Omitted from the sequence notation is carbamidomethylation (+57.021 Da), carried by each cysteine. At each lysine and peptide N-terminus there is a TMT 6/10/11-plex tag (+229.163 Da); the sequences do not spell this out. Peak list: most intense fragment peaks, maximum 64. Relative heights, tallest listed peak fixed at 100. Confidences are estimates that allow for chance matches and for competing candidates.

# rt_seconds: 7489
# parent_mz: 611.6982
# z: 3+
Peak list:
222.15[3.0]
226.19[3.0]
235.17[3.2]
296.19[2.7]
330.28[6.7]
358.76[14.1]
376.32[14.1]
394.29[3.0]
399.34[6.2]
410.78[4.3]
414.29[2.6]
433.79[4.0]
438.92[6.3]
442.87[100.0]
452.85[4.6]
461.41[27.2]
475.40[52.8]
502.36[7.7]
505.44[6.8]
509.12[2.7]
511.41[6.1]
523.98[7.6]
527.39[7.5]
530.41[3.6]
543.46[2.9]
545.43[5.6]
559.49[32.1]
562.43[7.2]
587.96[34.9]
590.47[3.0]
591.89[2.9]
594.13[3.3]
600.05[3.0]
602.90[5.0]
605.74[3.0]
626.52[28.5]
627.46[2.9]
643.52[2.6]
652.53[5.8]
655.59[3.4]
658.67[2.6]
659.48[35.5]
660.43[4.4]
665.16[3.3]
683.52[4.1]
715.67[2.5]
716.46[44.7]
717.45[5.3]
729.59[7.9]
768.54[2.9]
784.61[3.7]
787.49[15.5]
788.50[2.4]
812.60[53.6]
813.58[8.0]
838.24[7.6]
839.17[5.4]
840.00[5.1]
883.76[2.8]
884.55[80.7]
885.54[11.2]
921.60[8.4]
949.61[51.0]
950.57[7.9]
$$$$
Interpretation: ALLVWHPAGPGEK (99%)
PTMs: only the fixed ones | Formula: C81[13C]8H139N19[15N]2O20 | Precursor mass error: +0.7 ppm | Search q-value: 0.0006 | Source protein: Microtubule-associated protein 1S (MAP1S, Q66K74) | Protein positions: 414-426 | Measured neutral mass: 1832.073 Da | Specificity: one end was not made by the enzyme
Peak identities: {"358.76": "y(5)^2", "376.32": "y(1)", "394.29": "y(6)^2", "414.29": "b(2)", "442.87": "y(7)^2", "475.40": "b(6)^2", "505.44": "y(2)", "523.98": "b(7)^2", "527.39": "b(3)", "559.49": "b(8)^2", "562.43": "y(3)", "587.96": "b(9)^2", "626.52": "b(4)", "659.48": "y(4)", "660.43": "y(4) 13C", "716.46": "y(5)", "717.45": "y(5) 13C", "729.59": "b(12)^2", "787.49": "y(6)", "788.50": "y(6) 13C", "812.60": "b(5)", "813.58": "b(5) 13C", "884.55": "y(7)", "885.54": "y(7) 13C", "921.60": "a(6)", "949.61": "b(6)", "950.57": "b(6) 13C"}

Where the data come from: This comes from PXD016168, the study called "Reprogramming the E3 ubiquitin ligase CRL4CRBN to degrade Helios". Sample from Homo sapiens. Sample details: run type: fraction series; strain: Jurkat; material: cells; health: T-cell acute lymphoblastic leukemia cell line; time: 4 hours; tmt channels: vehicle (DMSO) x3, ALV1 1 µM, ALV2 1 µM; fraction: 7. Proteolytic enzyme: trypsin. Acquired on Orbitrap Fusion Lumos with CID. MS2 resolution: low (0.5 m/z tolerance).